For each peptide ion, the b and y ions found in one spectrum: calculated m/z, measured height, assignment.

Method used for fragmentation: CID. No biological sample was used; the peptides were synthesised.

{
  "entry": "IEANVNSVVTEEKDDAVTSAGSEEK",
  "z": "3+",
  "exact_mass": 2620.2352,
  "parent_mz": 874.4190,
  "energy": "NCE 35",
  "mz_array": [1254.583, 1208.528, 1190.062, 1156.584, 1154.543, 1097.521, 1093.501, 1047.987, 990.966, 978.474, 957.968, 947.450, 926.494, 907.437, 897.916, 857.910, 848.381, 827.426, 822.392, 808.368, 797.858, 764.878, 733.336, 728.357, 707.321, 668.815, 620.289, 549.251, 527.282, 428.214],
  "intensity_array": [10, 1, 100, 2, 21, 15, 1, 50, 10, 3, 2, 5, 1, 9, 9, 4, 10, 1, 3, 15, 2, 1, 3, 2, 5, 2, 3, 4, 3, 2],
  "ion": ["y24++", "y12", "y23++", "b11", "y22++", "y21++", "y11", "y20++", "y19++", "y10", "b18++", "y18++", "b9", "y9", "y17++", "b16++", "y16++", "b8", "b15++", "y8", "y15++", "b14++", "y14++", "b7", "y7", "y13++", "y6", "y5", "b5", "b4"]
}

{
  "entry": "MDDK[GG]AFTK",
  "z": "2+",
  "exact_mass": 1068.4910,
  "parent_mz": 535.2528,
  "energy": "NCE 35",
  "mz_array": [938.458, 923.393, 823.431, 822.345, 708.404, 675.277, 604.240, 469.733, 466.266, 462.200, 412.219, 395.229, 362.102, 354.706, 338.142, 248.160, 247.075],
  "intensity_array": [65, 34, 100, 37, 40, 26, 20, 38, 45, 9, 23, 44, 19, 9, 1, 35, 29],
  "ion": ["y7", "b7", "y6", "b6", "y5", "b5", "b4", "y7++", "y4", "b7++", "y6++", "y3", "b3", "y5++", "b5++", "y2", "b2"]
}

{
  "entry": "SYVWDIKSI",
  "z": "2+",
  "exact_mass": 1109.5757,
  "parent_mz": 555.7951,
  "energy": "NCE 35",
  "mz_array": [979.488, 892.456, 860.488, 764.361, 761.419, 651.277, 575.340, 536.250, 512.279, 490.248, 460.313, 446.732, 430.747, 350.171, 347.229, 251.103, 219.134],
  "intensity_array": [17, 32, 70, 41, 100, 8, 29, 14, 7, 19, 12, 3, 25, 41, 19, 54, 33],
  "ion": ["b8", "b7", "y7", "b6", "y6", "b5", "y5", "b4", "y8++", "b8++", "y4", "b7++", "y7++", "b3", "y3", "b2", "y2"]
}

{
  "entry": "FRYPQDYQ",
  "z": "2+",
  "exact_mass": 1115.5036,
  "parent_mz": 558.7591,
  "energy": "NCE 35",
  "mz_array": [970.442, 969.442, 813.341, 807.378, 692.352, 650.278, 485.225, 467.240, 425.167, 404.193, 310.140, 304.177, 282.650],
  "intensity_array": [100, 3, 45, 51, 46, 32, 42, 50, 13, 4, 33, 35, 1],
  "ion": ["b7", "y7", "y6", "b6", "b5", "y5", "y7++", "b3", "y3", "b6++", "y2", "b2", "b4++"]
}

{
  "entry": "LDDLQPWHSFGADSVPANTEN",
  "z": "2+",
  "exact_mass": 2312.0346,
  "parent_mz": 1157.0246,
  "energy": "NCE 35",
  "mz_array": [1836.855, 1728.761, 1668.765, 1569.697, 1482.665, 1445.629, 1367.638, 1308.570, 1296.601, 1239.579, 1221.538, 1092.511, 1090.998, 1074.470, 1026.477, 1017.448, 1005.479, 985.456, 975.953, 946.411, 864.884, 831.384, 744.352, 645.284, 585.288, 477.194],
  "intensity_array": [4, 11, 100, 4, 9, 2, 7, 1, 2, 7, 2, 4, 7, 6, 5, 2, 4, 2, 2, 2, 1, 2, 4, 92, 4, 4],
  "ion": ["b17", "y16", "b15", "b14", "b13", "y14", "b12", "y13", "b11", "b10", "y12", "b9", "b20++", "y11", "b19++", "y10", "b8", "y18++", "b18++", "y9", "y16++", "y8", "y7", "y6", "b5", "y4"]
}

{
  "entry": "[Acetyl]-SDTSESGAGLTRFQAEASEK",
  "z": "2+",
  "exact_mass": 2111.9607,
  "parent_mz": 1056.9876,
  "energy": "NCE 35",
  "mz_array": [1966.862, 1837.820, 1767.851, 1750.788, 1680.819, 1679.751, 1551.776, 1550.708, 1479.671, 1464.744, 1407.723, 1351.612, 1336.686, 1279.664, 1204.544, 1166.580, 1065.532, 1048.443, 992.466, 983.935, 934.953, 919.414, 909.431, 884.429, 875.898, 840.913, 834.311, 777.290, 776.392, 775.858, 762.363, 732.876, 706.253, 704.365, 668.846, 649.231, 634.304, 563.267, 562.199, 434.225, 363.187, 346.124],
  "intensity_array": [10, 5, 2, 11, 12, 19, 12, 11, 14, 6, 4, 5, 13, 3, 10, 11, 3, 5, 8, 3, 100, 2, 7, 6, 2, 4, 3, 10, 18, 2, 2, 7, 1, 4, 3, 1, 9, 5, 1, 11, 5, 1],
  "ion": ["b19", "b18", "y17", "b17", "y16", "b16", "y15", "b15", "b14", "y14", "y13", "b13", "y12", "y11", "b12", "y10", "y9", "b11", "y19++", "b19++", "y18++", "b18++", "y8", "y17++", "b17++", "y16++", "b9", "b8", "y15++", "b15++", "y7", "y14++", "b7", "y13++", "y12++", "b6", "y6", "y5", "b5", "y4", "y3", "b3"]
}

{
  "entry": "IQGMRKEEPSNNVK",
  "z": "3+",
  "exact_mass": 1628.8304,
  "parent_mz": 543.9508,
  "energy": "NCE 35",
  "mz_array": [972.493, 916.437, 843.451, 787.394, 758.880, 742.370, 714.408, 694.851, 692.836, 666.340, 658.352, 635.814, 600.820, 586.313, 561.299, 535.277, 522.770, 486.750, 474.267, 458.722, 430.212, 422.229, 394.201, 357.708, 329.680, 242.150],
  "intensity_array": [3, 2, 3, 5, 43, 20, 5, 100, 8, 3, 27, 2, 2, 1, 3, 31, 10, 25, 2, 3, 5, 9, 1, 1, 10, 9],
  "ion": ["b8", "y8", "b7", "y7", "y13++", "b13++", "b6", "y12++", "b12++", "y11++", "y6", "b11++", "y10++", "b5", "y5", "b9++", "y9++", "b8++", "y4", "y8++", "b4", "b7++", "y7++", "b6++", "y6++", "b2"]
}

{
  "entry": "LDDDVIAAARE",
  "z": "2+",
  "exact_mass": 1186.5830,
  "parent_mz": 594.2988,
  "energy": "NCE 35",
  "mz_array": [1074.506, 1040.537, 959.479, 884.436, 844.452, 813.399, 742.362, 729.425, 671.325, 630.357, 558.241, 537.757, 520.772, 517.273, 480.243, 459.172, 446.236, 375.199, 344.145, 304.162, 229.118],
  "intensity_array": [3, 13, 16, 14, 6, 21, 22, 11, 39, 100, 49, 4, 76, 93, 3, 11, 45, 33, 4, 16, 5],
  "ion": ["y10", "b10", "y9", "b9", "y8", "b8", "b7", "y7", "b6", "y6", "b5", "y10++", "b10++", "y5", "y9++", "b4", "y4", "y3", "b3", "y2", "b2"]
}

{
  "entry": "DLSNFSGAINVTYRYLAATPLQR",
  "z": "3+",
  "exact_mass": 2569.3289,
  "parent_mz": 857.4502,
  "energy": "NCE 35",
  "mz_array": [1219.595, 1198.616, 1171.616, 1134.587, 1128.100, 1118.548, 1078.045, 1071.079, 1032.584, 1029.518, 1019.479, 997.545, 978.994, 954.029, 943.476, 925.518, 907.957, 905.436, 889.999, 869.520, 833.457, 792.352, 776.436, 769.884, 756.436, 726.902, 721.315, 685.399, 676.378, 664.294, 614.362, 594.846, 577.262, 516.795, 513.314, 430.193, 316.150],
  "intensity_array": [2, 2, 23, 1, 19, 7, 3, 32, 3, 40, 1, 100, 31, 47, 34, 13, 40, 5, 26, 11, 40, 6, 11, 8, 55, 26, 2, 36, 11, 5, 22, 5, 15, 2, 34, 1, 1],
  "ion": ["b12", "b22++", "y21++", "b21++", "y20++", "b11", "b20++", "y19++", "y9", "b19++", "b10", "y18++", "b18++", "y17++", "b17++", "y16++", "b16++", "b9", "y15++", "y8", "y14++", "b8", "y13++", "b14++", "y7", "y12++", "b7", "y6", "y11++", "b6", "y5", "y10++", "b5", "y9++", "y4", "b4", "b3"]
}

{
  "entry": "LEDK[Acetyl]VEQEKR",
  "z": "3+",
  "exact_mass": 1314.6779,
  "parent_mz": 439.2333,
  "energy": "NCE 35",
  "mz_array": [601.804, 560.315, 537.283, 528.266, 479.769, 432.257, 394.717, 358.161, 345.182, 303.214, 243.134, 152.111],
  "intensity_array": [37, 2, 100, 3, 6, 2, 3, 1, 2, 1, 10, 1],
  "ion": ["y9++", "y4", "y8++", "b4", "y7++", "y3", "y6++", "b3", "y5++", "y2", "b2", "y2++"]
}